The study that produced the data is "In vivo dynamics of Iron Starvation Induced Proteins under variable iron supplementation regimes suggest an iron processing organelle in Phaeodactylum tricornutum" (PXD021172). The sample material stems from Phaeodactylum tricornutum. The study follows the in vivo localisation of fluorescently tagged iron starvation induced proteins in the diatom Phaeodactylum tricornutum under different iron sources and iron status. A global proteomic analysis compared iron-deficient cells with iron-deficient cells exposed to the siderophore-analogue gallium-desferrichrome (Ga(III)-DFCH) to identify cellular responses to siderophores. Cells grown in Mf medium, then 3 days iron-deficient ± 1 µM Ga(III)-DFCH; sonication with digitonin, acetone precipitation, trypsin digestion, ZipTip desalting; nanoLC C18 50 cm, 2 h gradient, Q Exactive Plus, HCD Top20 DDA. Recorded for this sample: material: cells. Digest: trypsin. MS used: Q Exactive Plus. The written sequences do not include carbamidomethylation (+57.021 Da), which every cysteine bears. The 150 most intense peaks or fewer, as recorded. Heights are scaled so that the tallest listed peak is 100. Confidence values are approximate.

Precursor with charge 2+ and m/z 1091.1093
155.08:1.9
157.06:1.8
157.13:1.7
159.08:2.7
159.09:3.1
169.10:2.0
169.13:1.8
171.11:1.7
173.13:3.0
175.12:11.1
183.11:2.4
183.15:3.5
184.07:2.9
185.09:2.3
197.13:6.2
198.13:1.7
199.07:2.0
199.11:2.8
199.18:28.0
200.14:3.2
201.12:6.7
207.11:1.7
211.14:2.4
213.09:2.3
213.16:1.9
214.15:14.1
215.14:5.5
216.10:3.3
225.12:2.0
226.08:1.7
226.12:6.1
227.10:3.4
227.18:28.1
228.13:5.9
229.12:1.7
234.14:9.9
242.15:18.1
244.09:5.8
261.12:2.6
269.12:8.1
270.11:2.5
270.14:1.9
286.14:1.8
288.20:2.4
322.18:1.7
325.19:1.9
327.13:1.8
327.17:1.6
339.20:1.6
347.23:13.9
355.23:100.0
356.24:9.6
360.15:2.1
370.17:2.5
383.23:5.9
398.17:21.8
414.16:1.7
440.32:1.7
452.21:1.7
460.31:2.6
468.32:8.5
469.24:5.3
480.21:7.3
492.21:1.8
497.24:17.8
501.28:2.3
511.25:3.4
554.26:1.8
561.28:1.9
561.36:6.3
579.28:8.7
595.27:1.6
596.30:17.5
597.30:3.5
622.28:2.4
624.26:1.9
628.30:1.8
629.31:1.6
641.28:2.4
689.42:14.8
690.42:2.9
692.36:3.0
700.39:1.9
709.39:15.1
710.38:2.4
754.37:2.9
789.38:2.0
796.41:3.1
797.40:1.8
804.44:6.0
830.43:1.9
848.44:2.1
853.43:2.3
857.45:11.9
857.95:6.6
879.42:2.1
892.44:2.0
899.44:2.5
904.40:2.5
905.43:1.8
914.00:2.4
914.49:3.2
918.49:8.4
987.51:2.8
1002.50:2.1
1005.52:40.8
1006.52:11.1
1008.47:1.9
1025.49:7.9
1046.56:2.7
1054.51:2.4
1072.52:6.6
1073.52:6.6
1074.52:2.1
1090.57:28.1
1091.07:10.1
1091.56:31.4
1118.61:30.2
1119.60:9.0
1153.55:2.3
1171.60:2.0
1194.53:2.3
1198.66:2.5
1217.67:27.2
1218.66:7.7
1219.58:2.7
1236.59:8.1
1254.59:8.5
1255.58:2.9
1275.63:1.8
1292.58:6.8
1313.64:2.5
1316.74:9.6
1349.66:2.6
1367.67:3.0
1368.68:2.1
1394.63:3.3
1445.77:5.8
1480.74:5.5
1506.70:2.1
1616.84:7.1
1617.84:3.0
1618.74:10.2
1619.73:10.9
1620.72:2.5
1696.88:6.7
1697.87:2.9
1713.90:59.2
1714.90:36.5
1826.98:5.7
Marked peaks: 155.08 internal PG, 173.13 internal IS-CO, 183.11 internal IS-H2O, 183.15 internal LP-CO, 197.13 internal TI-H2O, 199.18 a2, 201.12 internal IS, 211.14 internal LP, 213.16 internal VI, 214.15 internal IQ-CO, 215.14 internal TI, 216.10 internal NE-CO, 226.08 internal NE-H2O, 227.18 b2, 229.12 internal EV, 234.14 y2, 242.15 internal IQ, 244.09 internal NE, 269.12 internal PGN, 339.20 internal QLP, 347.23 y3, 355.23 b3, 356.24 b3+i, 398.17 internal PGNE, 440.32 a4, 460.31 y4, 468.32 b4, 497.24 internal PGNEV, 561.36 y5, 596.30 internal PGNEVV, 597.30 internal PGNEVV+i, 689.42 y7, 690.42 y7+i, 804.44 y8, 848.44 b8-NH3, 857.45 y17^2, 857.95 y17^2+i, 914.00 y18^2, 914.49 y18^2+i, 918.49 y9, 987.51 y10-H2O, 1005.52 y10, 1006.52 y10+i, 1118.61 y11, 1217.67 y12, 1316.74 y13, 1445.77 y14, 1616.84 y16, 1617.84 y16+i, 1696.88 y17-NH3, 1697.87 y17-NH3+i, 1713.90 y17, 1714.90 y17+i, 1826.98 y18
Rank 1: LIQLPGNEVVISNDGATILSK
Conf.: 99%
Runners-up: none found
Formula: C96H165N25O32; Calculated mass: 2180.2052 Da; Precursor error: -0.6 ppm; Share of listed intensity explained: 63%; Bond coverage: 16 of 20; Protein match: T-complex protein 1 subunit delta (PTTT1_LOCUS32567, A0A8J9TGA2); Precursor neutral mass: 2180.204 Da